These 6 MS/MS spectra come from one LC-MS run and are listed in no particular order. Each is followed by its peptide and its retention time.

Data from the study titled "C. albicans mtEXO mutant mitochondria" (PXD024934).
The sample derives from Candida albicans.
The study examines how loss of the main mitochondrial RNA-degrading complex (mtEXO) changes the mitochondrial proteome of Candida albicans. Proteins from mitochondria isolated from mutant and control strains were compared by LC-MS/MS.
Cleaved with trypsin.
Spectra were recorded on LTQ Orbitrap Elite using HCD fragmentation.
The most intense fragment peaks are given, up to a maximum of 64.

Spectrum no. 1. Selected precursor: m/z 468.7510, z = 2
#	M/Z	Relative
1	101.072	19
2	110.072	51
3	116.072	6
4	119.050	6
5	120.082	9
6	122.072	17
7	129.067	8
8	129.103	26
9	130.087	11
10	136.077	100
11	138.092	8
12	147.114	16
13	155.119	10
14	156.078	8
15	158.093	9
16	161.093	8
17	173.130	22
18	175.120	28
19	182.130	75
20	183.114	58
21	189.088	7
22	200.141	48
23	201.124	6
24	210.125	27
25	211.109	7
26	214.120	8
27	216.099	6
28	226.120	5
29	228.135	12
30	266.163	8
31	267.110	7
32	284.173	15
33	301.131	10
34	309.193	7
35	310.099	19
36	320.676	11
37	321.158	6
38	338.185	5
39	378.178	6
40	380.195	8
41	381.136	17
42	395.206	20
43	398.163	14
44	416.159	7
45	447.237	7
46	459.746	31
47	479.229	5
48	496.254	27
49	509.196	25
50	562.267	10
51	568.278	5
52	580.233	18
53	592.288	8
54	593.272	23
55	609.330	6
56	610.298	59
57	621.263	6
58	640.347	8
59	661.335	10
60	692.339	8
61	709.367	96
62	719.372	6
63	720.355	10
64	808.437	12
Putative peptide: QVVNTGYR (confidence 0.99)
Peak labels: a1 = 101.072 | immonium Y = 136.077 | y1-NH3 = 158.093 | y1 = 175.120 | a2 = 200.141 | b2-H2O = 210.125 | b2-NH3 = 211.109 | internal VN = 214.120 | internal NT = 216.099 | b2 = 228.135 | b3-H2O = 309.193 | y2-NH3 = 321.158 | y2 = 338.185 | y3-NH3 = 378.178 | y3 = 395.206 | precursor-H2O++ = 459.746 | y4-NH3 = 479.229 | y4 = 496.254 | y5-H2O = 592.288 | y5-NH3 = 593.272 | y5 = 610.298 | y6-NH3 = 692.339 | y6 = 709.367 | y7 = 808.437
tR = 27.7 min

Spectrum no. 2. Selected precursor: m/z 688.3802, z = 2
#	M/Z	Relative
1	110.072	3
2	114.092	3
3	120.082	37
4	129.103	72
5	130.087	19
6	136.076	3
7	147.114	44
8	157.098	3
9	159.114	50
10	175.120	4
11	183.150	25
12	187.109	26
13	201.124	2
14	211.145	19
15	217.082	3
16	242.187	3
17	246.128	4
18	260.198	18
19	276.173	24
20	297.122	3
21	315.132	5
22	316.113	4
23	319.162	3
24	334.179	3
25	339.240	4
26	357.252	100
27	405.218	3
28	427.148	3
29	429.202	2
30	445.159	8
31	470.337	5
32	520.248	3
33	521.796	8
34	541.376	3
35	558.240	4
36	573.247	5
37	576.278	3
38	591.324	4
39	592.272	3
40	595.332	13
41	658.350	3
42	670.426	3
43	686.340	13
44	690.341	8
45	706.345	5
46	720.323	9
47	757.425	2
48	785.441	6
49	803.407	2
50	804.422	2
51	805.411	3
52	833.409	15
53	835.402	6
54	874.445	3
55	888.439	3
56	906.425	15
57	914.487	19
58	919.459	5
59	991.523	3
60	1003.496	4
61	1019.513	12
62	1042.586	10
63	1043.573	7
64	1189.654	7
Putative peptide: SVFKEDEAIPLK (confidence 0.99)
Peak labels: immonium F = 120.082 | y1-H2O = 129.103 | y1-NH3 = 130.087 | y1 = 147.114 | a2 = 159.114 | internal IP-CO = 183.150 | b2 = 187.109 | internal IP = 211.145 | y2-H2O = 242.187 | y2 = 260.198 | internal FK = 276.173 | internal DEA = 316.113 | b3 = 334.179 | y3-H2O = 339.240 | y3 = 357.252 | internal FKE = 405.218 | internal DEAI = 429.202 | internal EDEA = 445.159 | y4 = 470.337 | y9++ = 521.796 | y5 = 541.376 | b5 = 591.324 | y10++ = 595.332 | b6 = 706.345 | y7 = 785.441 | b8 = 906.425 | y8 = 914.487 | a9 = 991.523 | b9 = 1019.513 | y9 = 1042.586 | y10 = 1189.654
tR = 65.5 min

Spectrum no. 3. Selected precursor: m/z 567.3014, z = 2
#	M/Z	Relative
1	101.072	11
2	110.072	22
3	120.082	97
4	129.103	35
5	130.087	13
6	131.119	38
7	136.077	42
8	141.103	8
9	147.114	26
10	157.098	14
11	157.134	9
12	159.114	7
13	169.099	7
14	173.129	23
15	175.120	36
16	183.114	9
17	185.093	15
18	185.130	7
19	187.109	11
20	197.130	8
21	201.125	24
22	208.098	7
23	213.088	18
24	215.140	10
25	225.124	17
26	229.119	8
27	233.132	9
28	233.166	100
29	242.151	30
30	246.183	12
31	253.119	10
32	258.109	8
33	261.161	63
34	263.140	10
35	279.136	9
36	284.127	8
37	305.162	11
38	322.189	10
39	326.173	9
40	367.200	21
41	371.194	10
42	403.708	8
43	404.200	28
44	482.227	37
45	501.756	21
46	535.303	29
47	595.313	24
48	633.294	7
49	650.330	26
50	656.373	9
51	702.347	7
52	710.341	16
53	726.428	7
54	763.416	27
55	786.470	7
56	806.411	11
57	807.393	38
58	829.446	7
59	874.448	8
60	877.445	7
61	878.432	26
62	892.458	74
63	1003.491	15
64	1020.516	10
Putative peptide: IQEIDNVFR (confidence 0.90)
Peak labels: immonium Q = 101.072 | immonium F = 120.082 | y1 = 175.120 | b2-NH3 = 225.124 | b2 = 242.151 | y2-NH3 = 305.162 | y2 = 322.189 | b3 = 371.194 | y8-H2O++ = 501.756 | y4 = 535.303 | y5 = 650.330 | y6 = 763.416 | y7-H2O = 874.448 | y7 = 892.458 | y8-NH3 = 1003.491 | y8 = 1020.516
tR = 78.0 min

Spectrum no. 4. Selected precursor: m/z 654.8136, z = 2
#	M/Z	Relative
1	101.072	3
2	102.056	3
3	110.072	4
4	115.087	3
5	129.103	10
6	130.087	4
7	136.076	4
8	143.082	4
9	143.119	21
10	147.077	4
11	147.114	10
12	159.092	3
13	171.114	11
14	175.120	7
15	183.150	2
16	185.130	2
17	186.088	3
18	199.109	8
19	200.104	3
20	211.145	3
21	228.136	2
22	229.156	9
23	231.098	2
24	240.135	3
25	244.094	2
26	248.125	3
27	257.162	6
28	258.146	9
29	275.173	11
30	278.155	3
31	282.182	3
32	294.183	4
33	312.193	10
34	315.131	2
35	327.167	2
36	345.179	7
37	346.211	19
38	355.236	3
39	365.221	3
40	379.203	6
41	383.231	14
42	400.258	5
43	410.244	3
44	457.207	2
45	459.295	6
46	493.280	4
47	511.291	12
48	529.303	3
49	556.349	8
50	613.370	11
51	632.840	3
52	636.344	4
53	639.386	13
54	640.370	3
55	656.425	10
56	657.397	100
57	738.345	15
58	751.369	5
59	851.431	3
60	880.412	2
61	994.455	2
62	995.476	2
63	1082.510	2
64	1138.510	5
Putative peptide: GIGSNEDGSITMK (confidence 0.99)
Peak labels: immonium E = 102.056 | y1-H2O = 129.103 | y1-NH3 = 130.087 | a2 = 143.119 | y1 = 147.114 | b2 = 171.114 | b3 = 228.136 | y2 = 278.155 | y3 = 379.203 | y6 = 636.344 | y7 = 751.369 | y8 = 880.412 | y9 = 994.455 | y11 = 1138.510
tR = 47.1 min

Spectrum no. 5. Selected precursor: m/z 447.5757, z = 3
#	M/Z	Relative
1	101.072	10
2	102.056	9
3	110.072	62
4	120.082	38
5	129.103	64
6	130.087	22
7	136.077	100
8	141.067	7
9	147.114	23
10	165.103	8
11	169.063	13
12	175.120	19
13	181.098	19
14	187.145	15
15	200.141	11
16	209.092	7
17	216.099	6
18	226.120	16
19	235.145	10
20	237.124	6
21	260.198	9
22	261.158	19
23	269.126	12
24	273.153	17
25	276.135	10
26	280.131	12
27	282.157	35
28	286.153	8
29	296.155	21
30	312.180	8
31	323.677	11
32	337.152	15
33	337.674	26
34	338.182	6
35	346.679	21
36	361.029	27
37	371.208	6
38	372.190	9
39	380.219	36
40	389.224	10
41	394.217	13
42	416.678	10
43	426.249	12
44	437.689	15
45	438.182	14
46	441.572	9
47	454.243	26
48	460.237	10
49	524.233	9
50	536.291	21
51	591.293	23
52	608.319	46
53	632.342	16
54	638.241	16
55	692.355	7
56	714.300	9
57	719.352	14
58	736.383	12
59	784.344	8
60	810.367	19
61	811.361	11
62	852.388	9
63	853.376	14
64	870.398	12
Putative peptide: ERPAHTIFQNK (confidence 0.99)
Peak labels: immonium Q = 101.072 | a1 = 102.056 | immonium H = 110.072 | immonium F = 120.082 | y1-H2O = 129.103 | y1-NH3 = 130.087 | y1 = 147.114 | y2 = 261.158 | b2-NH3 = 269.126 | b2 = 286.153 | b5++ = 296.155 | b6-H2O++ = 337.674 | b6++ = 346.679 | y3-H2O = 371.208 | y3-NH3 = 372.190 | internal IFQ = 389.224 | b7-H2O++ = 394.217 | a4 = 426.249 | precursor-H2O+++ = 441.572 | b4 = 454.243 | y4 = 536.291 | y5-NH3 = 632.342 | b6 = 692.355
tR = 25.5 min

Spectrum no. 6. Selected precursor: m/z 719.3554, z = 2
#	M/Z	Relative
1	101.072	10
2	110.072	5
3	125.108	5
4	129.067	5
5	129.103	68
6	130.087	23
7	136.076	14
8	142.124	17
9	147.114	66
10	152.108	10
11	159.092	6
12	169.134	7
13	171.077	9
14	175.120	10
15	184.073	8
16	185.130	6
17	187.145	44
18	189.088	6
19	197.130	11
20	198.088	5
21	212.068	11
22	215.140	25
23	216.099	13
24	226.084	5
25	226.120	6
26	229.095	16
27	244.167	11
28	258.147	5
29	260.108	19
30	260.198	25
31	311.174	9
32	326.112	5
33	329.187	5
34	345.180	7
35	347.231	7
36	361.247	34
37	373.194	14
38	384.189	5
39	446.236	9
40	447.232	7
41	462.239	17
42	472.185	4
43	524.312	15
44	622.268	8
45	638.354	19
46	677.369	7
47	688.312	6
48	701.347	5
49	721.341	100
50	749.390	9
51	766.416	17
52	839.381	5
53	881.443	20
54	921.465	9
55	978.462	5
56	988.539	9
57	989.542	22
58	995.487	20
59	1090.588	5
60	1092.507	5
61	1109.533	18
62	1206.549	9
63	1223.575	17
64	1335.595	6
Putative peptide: LTNNNDQNYTIK (confidence 0.99)
Peak labels: immonium Q = 101.072 | y1-H2O = 129.103 | y1-NH3 = 130.087 | immonium Y = 136.076 | y1 = 147.114 | a2 = 187.145 | b2-H2O = 197.130 | internal TN-H2O = 198.088 | b2 = 215.140 | internal TN = 216.099 | internal NN = 229.095 | y2 = 260.198 | b3-H2O = 311.174 | b3 = 329.187 | y3 = 361.247 | internal NNDQ = 472.185 | y4 = 524.312 | y5 = 638.354 | y6-NH3 = 749.390 | y6 = 766.416 | y7 = 881.443 | y8-NH3 = 978.462 | y8 = 995.487 | y9-NH3 = 1092.507 | y9 = 1109.533 | y10-NH3 = 1206.549 | y10 = 1223.575
tR = 33.6 min